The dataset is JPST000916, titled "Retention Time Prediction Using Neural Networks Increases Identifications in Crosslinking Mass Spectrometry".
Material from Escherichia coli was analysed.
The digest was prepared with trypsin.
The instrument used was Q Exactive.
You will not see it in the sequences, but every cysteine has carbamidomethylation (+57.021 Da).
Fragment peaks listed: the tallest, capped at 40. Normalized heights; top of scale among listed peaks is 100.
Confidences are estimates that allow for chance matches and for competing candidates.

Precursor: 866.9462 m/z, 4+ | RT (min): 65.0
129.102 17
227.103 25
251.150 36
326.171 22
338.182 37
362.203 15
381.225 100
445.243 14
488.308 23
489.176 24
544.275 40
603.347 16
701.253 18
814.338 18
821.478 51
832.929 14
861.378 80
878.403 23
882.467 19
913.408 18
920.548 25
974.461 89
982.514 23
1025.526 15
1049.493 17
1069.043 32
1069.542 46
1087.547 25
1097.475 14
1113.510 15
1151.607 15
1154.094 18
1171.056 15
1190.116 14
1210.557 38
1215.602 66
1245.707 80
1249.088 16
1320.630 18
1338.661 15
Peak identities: [(362.20, "y3"), (1097.48, "y9"), (1210.56, "y10"), (1338.66, "y11"), (832.93, "y15(2+)"), (882.47, "y16(2+)"), (1025.53, "y20(2+)"), (1069.04, "y21(2+)"), (1154.09, "y23(2+)"), (861.38, "b7"), (974.46, "b8"), (1087.55, "b9"), (544.28, "b9(2+)"), (1215.60, "b11"), (129.10, "y1-18"), (1069.54, "b9-18"), (1151.61, "b11-64")]
Top hit: RLM[Oxidation]EEEGILAGISSGAAVAAALKLQEDESFTNK
Assignment confidence: 0.90
Modified residues: oxidation on M3
Chemical formula: C148H246N40O53S
Calculated mass: 3463.7505 Da
Precursor mass error: +1.5 ppm
Cleavages seen: 13 of 32
From protein: Cysteine synthase A (cysK, P0ABK6)
Position in protein: 261-293
Protein's organism: Escherichia coli